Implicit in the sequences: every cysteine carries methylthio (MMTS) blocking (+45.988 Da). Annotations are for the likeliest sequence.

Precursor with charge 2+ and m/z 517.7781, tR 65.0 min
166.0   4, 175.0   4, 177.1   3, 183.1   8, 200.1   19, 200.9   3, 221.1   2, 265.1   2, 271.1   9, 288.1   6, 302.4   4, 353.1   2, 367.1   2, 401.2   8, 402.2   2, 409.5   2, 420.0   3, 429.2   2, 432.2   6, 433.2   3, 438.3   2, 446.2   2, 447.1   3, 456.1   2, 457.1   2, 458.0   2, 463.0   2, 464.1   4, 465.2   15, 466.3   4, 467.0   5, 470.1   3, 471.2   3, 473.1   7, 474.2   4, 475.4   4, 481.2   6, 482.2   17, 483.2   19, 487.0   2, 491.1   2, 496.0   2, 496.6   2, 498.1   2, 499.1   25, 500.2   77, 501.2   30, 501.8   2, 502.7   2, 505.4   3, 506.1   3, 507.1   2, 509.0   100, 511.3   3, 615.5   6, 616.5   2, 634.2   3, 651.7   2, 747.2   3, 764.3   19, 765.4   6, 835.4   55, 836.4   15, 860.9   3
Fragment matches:
175.0 → y1 +R
288.1 → y2 +L
401.2 → y3 +L
615.5 → y5 +TL
764.3 → y6 +C
835.4 → y7 +A
482.2 → y8++ +Q
200.1 → b2 +AQ
271.1 → b3 +A
634.2 → b6 +CTL
183.1 → b2-NH3
509.0 → precursor-H2O++
616.5 → y5 iso1
765.4 → y6 iso1
836.4 → y7 iso1
First choice: AQACTLLLR, 99%
Mods: only the fixed ones
Precursor error: +0.4 ppm
Backbone bonds with an ion: 7 of 8
From protein: T-complex protein 1 subunit eta (cct-7, Q9TZS5)
Location: 365-373
Species: Caenorhabditis elegans
Measured neutral mass: 1033.542 Da

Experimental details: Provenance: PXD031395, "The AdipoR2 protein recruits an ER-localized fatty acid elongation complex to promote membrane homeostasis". Organisms in this study: Caenorhabditis elegans and Homo sapiens. The sample: material: whole worms; genotype: HA::PAQR-2 (endogenous tag); extract: anti-HA immunoprecipitate; method: Orbitrap Fusion, CID ion trap. The sample was digested using trypsin. How were the ions fragmented? By CID. Expect fragment mass errors of up to 0.5 m/z.